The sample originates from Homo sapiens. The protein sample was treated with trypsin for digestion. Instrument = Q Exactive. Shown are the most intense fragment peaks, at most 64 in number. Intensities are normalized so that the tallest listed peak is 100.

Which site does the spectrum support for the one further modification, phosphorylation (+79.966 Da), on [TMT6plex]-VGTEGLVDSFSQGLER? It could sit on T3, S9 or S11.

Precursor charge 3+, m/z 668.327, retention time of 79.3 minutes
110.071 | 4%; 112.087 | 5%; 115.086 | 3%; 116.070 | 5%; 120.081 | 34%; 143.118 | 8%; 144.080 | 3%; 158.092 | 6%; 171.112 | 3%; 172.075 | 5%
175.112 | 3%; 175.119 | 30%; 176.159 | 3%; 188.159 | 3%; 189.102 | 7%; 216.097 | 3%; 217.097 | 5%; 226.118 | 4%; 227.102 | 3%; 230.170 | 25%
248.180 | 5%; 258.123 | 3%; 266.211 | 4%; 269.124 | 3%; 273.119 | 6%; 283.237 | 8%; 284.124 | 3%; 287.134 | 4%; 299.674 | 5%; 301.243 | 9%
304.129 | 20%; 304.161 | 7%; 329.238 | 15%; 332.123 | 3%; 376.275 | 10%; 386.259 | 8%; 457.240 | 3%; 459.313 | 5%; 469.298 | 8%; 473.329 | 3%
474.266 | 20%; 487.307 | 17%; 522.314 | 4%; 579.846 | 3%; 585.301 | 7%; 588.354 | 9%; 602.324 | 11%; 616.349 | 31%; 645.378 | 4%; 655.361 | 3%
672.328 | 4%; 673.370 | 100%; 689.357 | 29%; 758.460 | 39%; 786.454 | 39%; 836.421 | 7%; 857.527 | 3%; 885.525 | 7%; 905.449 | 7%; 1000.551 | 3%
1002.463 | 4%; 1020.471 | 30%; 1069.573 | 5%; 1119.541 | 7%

S9 fits y6 at 689.357 and y7 at 836.421; the alternative, S11, fails to. b4 at 616.349, b5 at 673.370 and b6 at 786.454 can be matched with the modification on S9, but not with it on T3. The modified site is S9, giving [TMT6plex]-VGTEGLVDS[Phospho]FSQGLER.

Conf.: confident, 99%
Peak assignments: y1 = 175.119, y2 = 304.161, y4 = 474.266, y5 = 602.324, y6 = 689.357, y7 = 836.421, b1 = 329.238, b2 = 386.259, b3 = 487.307, b4 = 616.349, b5 = 673.370, b6 = 786.454, b7 = 885.525, b8 = 1000.551, y1-NH3 = 158.092, y2-NH3 = 287.134, y4-NH3 = 457.240, y5-NH3 = 585.301, y6-NH3 = 672.328, y8-H3PO4 = 905.449, y9-H3PO4 = 1020.471, y10-H3PO4 = 1119.541, b3-H2O = 469.298, b5-H2O = 655.361, b9-H3PO4 = 1069.573, a1 = 301.243, a3 = 459.313, a4 = 588.354, a5 = 645.378, a6 = 758.460, a7 = 857.527, internal GL-CO = 143.118, internal GL = 171.112, internal SQ = 216.097, internal SQG = 273.119, immonium R-NH3 = 112.087, immonium F = 120.081, whole tag = 230.170